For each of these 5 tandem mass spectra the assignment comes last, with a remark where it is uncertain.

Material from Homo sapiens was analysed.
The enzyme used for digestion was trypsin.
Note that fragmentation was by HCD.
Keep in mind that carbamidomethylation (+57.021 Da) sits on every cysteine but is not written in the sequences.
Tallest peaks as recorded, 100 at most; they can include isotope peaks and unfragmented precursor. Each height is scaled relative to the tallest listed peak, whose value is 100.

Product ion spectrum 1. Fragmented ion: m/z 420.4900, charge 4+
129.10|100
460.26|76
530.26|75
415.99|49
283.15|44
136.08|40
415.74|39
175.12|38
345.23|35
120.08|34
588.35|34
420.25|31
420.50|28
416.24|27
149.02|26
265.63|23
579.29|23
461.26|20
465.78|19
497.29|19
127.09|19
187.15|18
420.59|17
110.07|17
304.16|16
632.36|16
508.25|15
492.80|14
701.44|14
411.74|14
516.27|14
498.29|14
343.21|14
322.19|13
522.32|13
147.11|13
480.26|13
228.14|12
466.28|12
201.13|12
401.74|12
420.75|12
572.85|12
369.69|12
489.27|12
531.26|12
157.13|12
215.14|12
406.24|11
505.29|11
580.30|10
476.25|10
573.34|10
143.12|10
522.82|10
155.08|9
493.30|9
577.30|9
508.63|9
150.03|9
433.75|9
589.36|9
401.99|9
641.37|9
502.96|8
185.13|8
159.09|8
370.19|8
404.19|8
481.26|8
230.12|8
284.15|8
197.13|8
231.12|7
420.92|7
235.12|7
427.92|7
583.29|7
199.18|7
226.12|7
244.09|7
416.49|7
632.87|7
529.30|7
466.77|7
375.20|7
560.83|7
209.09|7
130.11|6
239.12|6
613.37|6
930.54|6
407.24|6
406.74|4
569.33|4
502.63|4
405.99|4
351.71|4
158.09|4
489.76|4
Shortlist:
  GPNKHTLTQIKDAVR with an M+1 precursor 80%
  GPN(+0.98)KHTLTQIKDAVR 10%
Either deamidation, or the instrument picked a heavier isotope.
Protein's organism: Homo sapiens
Observed mass: 1677.931 Da (M+1 peak)
Labelled peaks (best match): y4 460.26; prec-NH3^4+ 415.99; prec-H2O^4+ 415.74; y1 175.12; y3 345.23; y5 588.35; prec-NH3^4+ isotope 416.24; y4 isotope 461.26; y8^2+ 465.78; a2 127.09; immonium H 110.07; y11-H2O^2+ 632.36; y6 701.44; b5-H2O 516.27; y9^2+ 522.32; b9-H2O^2+ 480.26; y8^2+ isotope 466.28; y10^2+ 572.85; b9^2+ 489.27; y14^4+ isotope 406.24; b2 155.08; y13^3+ 508.63; y5 isotope 589.36; y11^2+ 641.37; y11^3+ 427.92; prec-NH3^4+ 2nd isotope 416.49; y11-H2O^2+ isotope 632.87; y8 930.54; y14^4+ 405.99; y1-NH3 158.09; b9^2+ isotope 489.76

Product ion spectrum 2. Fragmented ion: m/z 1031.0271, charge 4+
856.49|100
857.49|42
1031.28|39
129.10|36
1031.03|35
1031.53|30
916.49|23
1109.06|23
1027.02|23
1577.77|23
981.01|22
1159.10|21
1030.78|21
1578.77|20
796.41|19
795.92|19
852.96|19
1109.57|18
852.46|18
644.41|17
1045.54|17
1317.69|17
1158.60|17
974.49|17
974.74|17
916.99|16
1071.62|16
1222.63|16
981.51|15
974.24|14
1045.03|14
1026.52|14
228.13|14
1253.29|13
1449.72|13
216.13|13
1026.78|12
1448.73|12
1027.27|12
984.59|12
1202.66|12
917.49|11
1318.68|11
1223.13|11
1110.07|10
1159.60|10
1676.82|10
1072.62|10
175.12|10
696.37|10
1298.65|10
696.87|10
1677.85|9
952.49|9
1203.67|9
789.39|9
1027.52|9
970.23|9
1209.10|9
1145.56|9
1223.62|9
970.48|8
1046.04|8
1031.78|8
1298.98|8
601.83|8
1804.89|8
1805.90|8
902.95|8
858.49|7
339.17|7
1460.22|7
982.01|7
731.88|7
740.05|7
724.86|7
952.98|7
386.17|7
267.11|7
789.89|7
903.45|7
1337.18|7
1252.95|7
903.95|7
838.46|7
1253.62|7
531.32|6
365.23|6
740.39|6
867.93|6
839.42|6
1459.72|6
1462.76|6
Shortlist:
  KVHEEEIRELQAQLQEQQVQVEMDMSKPDLTAALR with an M+1 precursor 90%
Share of listed intensity explained: 82%
Backbone bonds with an ion: 21 of 34
Protein's organism: Homo sapiens
Observed mass: 4120.079 Da (M+1 peak)
Labelled peaks: y8 856.49; y8 isotope 857.49; prec^4+ 2nd isotope 1031.28; prec^4+ isotope 1031.03; prec^4+ 3rd isotope 1031.53; b15^2+ 916.49; b18^2+ 1109.06; prec-NH3^4+ 2nd isotope 1027.02; y14 1577.77; b16^2+ 981.01; b19^2+ isotope 1159.10; prec^4+ 1030.78; y14 isotope 1578.77; b13^2+ isotope 796.41; b13^2+ 795.92; b14^2+ isotope 852.96; b18^2+ isotope 1109.57; b14^2+ 852.46; y6 644.41; b17^2+ isotope 1045.54; y12 1317.69; b19^2+ 1158.60; b15^2+ isotope 916.99; y10 1071.62; b20^2+ 1222.63; b16^2+ isotope 981.51; b17^2+ 1045.03; prec-NH3^4+ 1026.52; QV internal 228.13; y13 isotope 1449.72; SK internal 216.13; prec-NH3^4+ isotope 1026.78; y13 1448.73; prec-NH3^4+ 3rd isotope 1027.27; y9 984.59; y11 1202.66; b15^2+ 2nd isotope 917.49; b20^2+ isotope 1223.13; b18^2+ 2nd isotope 1110.07; b19^2+ 2nd isotope 1159.60; y15 1676.82; y10 isotope 1072.62; y1 175.12; b11^2+ 696.37; b11^2+ isotope 696.87; y17^2+ 952.49; y11 isotope 1203.67; y14^2+ 789.39; y21^2+ 1209.10; b20^2+ 2nd isotope 1223.62; b17^2+ 2nd isotope 1046.04; y11^2+ 601.83; y16 1804.89; y16 isotope 1805.90; y16^2+ 902.95; y8 2nd isotope 858.49; b24^2+ isotope 1460.22; b16^2+ 2nd isotope 982.01; b12^2+ 731.88; y13^2+ 724.86; y17^2+ isotope 952.98; QEQ internal 386.17; HE internal 267.11; y14^2+ isotope 789.89; y16^2+ isotope 903.45; y16^2+ 2nd isotope 903.95; y5 531.32; b3 365.23; b24^2+ 1459.72; b12 1462.76

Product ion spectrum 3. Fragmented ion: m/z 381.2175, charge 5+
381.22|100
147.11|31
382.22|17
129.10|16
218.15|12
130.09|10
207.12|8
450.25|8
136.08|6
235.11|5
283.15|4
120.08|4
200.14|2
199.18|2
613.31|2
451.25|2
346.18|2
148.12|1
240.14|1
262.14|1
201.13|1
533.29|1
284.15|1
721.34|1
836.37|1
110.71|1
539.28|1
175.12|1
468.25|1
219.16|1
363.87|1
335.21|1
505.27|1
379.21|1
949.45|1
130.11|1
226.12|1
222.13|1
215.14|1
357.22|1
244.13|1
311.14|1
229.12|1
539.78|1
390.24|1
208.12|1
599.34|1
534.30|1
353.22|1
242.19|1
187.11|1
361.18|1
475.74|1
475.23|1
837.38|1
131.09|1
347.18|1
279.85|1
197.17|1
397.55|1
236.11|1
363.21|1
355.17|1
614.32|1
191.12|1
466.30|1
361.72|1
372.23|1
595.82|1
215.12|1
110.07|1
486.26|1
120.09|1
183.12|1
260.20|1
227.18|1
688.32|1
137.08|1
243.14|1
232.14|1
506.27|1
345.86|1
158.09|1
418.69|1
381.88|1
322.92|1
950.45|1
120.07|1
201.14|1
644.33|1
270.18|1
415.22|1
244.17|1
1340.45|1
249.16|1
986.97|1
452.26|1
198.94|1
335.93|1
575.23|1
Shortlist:
  LIEKLDIKLDSEDKDK 99%
Share of listed intensity explained: 65%
Backbone bonds with an ion: 10 of 15
Protein's organism: Homo sapiens
Observed mass: 1901.051 Da
Labelled peaks: prec^5+ 381.22; y1 147.11; y1-H2O 129.10; y1-NH3 130.09; a2 199.18; y1 isotope 148.12; y2 262.14; y6 721.34; y7 836.37; y9^2+ 539.28; y4 505.27; y8 949.45; y1-H2O isotope 130.11; KLD internal 357.22; y2-H2O 244.13; y9^2+ isotope 539.78; y3 390.24; y3-NH3^2+ 187.11; y6^2+ 361.18; y8^2+ isotope 475.74; y8^2+ 475.23; y7 isotope 837.38; y1-NH3 isotope 131.09; y10^3+ 397.55; b4-H2O 466.30; y3-H2O 372.23; y10^2+ 595.82; EKLD internal 486.26; b2 227.18; y4 isotope 506.27; y7^2+ 418.69; y8 isotope 950.45; y11-H2O^2+ 644.33

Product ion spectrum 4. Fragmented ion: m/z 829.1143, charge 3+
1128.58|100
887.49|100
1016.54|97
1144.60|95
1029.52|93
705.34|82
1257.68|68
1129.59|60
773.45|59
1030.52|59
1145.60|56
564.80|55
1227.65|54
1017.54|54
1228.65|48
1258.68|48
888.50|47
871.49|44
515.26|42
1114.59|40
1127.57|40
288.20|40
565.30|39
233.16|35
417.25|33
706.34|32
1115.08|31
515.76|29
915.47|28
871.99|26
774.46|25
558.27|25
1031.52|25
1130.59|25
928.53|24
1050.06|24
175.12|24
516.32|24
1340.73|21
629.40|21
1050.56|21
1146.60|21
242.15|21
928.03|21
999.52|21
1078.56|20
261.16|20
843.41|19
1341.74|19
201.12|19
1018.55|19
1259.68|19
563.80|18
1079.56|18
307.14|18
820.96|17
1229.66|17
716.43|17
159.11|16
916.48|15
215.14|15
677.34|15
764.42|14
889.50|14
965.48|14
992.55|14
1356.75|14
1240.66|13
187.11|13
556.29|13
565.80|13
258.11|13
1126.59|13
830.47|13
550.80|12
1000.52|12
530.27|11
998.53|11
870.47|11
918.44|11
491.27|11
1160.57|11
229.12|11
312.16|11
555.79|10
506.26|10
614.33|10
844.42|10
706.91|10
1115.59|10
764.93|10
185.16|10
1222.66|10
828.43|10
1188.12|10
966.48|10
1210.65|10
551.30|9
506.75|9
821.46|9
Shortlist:
  SVYAHFPINVVIQENGSLVEIR with an M+1 precursor 90%
Share of listed intensity explained: 76%
Backbone bonds with an ion: 16 of 21
Protein's organism: Homo sapiens
Observed mass: 2484.321 Da (M+1 peak)
Labelled peaks: b10 1128.58; y8 887.49; y9 1016.54; y10 1144.60; b9 1029.52; b6 705.34; y11 1257.68; b10 isotope 1129.59; y7 773.45; b9 isotope 1030.52; y10 isotope 1145.60; b10^2+ 564.80; b11 1227.65; y9 isotope 1017.54; b11 isotope 1228.65; y11 isotope 1258.68; y8 isotope 888.50; b9^2+ 515.26; y10-NH3 1127.57; y2 288.20; b10^2+ isotope 565.30; y3 417.25; b6 isotope 706.34; b9^2+ isotope 515.76; b8 915.47; y7 isotope 774.46; b5 558.27; b9 2nd isotope 1031.52; b10 2nd isotope 1130.59; y1 175.12; b12 1340.73; y5 629.40; y10 2nd isotope 1146.60; IQ internal 242.15; y9-NH3 999.52; b12 isotope 1341.74; SL internal 201.12; y9 2nd isotope 1018.55; y11 2nd isotope 1259.68; y10-H2O^2+ 563.80; b11 2nd isotope 1229.66; y6 716.43; a2 159.11; b8 isotope 916.48; a6 677.34; y8 2nd isotope 889.50; y12 1356.75; y11-NH3 1240.66; b2 187.11; b10-NH3^2+ 556.29; b10^2+ 2nd isotope 565.80; QE internal 258.11; y10-H2O 1126.59; y9-NH3 isotope 1000.52; a5 530.27; y9-H2O 998.53; y8-NH3 870.47; VE internal 229.12; b10-H2O^2+ 555.79; b9-H2O^2+ 506.26; b11^2+ 614.33; b9-H2O^2+ isotope 506.75

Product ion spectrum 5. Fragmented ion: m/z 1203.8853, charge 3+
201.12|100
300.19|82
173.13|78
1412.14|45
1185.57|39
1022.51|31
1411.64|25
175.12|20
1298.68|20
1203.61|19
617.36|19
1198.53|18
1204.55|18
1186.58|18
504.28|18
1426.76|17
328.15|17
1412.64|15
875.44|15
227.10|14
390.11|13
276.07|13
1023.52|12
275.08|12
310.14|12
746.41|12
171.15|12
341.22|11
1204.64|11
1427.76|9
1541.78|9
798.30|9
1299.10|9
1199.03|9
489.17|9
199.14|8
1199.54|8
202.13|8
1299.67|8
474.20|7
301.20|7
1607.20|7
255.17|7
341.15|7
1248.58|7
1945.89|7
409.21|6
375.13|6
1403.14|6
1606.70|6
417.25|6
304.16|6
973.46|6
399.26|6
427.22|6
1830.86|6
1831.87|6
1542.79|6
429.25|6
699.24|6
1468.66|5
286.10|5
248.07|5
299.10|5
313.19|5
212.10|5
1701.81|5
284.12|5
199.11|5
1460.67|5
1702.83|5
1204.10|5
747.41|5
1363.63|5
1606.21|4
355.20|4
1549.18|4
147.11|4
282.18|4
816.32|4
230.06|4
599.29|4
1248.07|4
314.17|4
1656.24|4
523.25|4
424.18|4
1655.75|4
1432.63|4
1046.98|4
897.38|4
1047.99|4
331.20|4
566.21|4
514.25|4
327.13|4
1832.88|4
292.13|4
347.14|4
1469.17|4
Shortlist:
  TVVVNCNPETVSTDFDECDKLYFEELSLER with an M+1 precursor 85%
  other 15%
Share of listed intensity explained: 75%
Backbone bonds with an ion: 23 of 29
Protein's organism: Homo sapiens
Observed mass: 3608.634 Da (M+1 peak)
Labelled peaks: b2 201.12; b3 300.19; a2 173.13; y23^2+ isotope 1412.14; y9 1185.57; y8 1022.51; y23^2+ 1411.64; y1 175.12; y10 1298.68; y5 617.36; y19^2+ 1198.53; y9 isotope 1186.58; y4 504.28; y11 1426.76; PET internal 328.15; y23^2+ 2nd isotope 1412.64; y7 875.44; PE internal 227.10; CD internal 276.07; y8 isotope 1023.52; NC internal 275.08; PET-H2O internal 310.14; y6 746.41; VV-CO internal 171.15; y11 isotope 1427.76; y12 1541.78; y19^2+ isotope 1199.03; VV internal 199.14; y19^2+ 2nd isotope 1199.54; b2 isotope 202.13; b3 isotope 301.20; NPE internal 341.15; y15 1945.89; y23-NH3^2+ 1403.14; y3 417.25; y2 304.16; y15^2+ 973.46; b4 399.26; PETV internal 427.22; y14 1830.86; y14 isotope 1831.87; y12 isotope 1542.79; y24^2+ 1468.66; CD-CO internal 248.07; VVN internal 313.19; NP internal 212.10; y13 1701.81; PE-CO internal 199.11; y13 isotope 1702.83; y6 isotope 747.41; b3-H2O 282.18; y20^2+ 1248.07; y16^2+ 1046.98; PETVS internal 514.25; y14 2nd isotope 1832.88; y24^2+ isotope 1469.17